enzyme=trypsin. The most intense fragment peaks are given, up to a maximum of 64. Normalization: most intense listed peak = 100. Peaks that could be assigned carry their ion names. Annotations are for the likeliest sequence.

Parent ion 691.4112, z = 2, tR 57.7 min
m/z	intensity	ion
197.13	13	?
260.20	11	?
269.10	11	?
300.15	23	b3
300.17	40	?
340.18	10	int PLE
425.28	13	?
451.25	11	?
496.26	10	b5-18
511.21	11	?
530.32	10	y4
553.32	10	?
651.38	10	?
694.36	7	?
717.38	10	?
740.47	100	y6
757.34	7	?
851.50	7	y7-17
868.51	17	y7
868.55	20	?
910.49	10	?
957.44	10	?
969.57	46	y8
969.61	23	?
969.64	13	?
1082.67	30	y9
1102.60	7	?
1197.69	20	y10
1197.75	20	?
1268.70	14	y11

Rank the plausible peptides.
IADLTQPLEIIR - secure, 99%

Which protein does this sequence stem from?
Nickel-dependent hydrogenase large subunit (EGM89_00825, A0AB74KMF6, Helicobacter pylori), residues 532 to 543 (shared; other genes: 32).